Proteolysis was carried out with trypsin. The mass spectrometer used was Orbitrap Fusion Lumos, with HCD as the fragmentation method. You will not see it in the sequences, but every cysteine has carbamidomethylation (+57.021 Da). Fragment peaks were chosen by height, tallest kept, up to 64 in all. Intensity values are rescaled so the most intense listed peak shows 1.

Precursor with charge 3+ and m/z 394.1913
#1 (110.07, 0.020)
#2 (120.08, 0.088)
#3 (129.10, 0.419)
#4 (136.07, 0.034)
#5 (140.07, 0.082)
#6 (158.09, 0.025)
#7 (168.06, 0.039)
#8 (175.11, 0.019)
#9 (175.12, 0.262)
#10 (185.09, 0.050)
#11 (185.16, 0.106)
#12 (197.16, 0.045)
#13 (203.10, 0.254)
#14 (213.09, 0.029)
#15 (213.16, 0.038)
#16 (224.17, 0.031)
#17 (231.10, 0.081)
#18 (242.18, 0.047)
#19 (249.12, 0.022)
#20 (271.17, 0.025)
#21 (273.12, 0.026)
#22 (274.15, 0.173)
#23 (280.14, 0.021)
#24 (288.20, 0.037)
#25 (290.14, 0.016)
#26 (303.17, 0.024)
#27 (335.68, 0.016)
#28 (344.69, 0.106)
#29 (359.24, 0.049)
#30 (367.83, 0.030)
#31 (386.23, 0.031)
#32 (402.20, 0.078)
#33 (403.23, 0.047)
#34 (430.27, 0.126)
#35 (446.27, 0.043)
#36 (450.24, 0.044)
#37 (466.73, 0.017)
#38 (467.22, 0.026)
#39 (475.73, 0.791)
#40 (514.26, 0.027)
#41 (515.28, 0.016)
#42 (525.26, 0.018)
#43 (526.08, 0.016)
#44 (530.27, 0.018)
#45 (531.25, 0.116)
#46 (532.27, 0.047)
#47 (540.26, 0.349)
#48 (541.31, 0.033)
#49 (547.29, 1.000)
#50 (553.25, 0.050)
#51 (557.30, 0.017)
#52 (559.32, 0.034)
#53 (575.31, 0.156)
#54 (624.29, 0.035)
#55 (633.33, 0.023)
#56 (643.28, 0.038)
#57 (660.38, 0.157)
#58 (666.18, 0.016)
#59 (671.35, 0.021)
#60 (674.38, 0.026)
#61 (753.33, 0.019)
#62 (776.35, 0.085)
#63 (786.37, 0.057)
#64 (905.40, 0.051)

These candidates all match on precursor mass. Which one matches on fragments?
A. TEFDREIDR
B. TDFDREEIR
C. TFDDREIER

A (TEFDREIDR). Matched b and y ions stand at 9 for A, 3 for B and 4 for C.

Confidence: 99%
Marked peaks:
120.08,imm F
158.09,y(1)-NH3
175.12,y(1)
203.10,a(2)
213.09,b(2)-H2O
231.10,b(2)
273.12,y(2)-NH3
290.14,y(2)
335.68,y(5)-H2O++
344.69,y(5)++
402.20,y(6)++
403.23,y(3)
466.73,y(7)-H2O++
467.22,y(7)-NH3++
475.73,y(7)++
514.26,y(4)-H2O
531.25,y(8)-H2O++
532.27,y(4)
540.26,y(8)++
671.35,y(5)-NH3
786.37,y(6)-NH3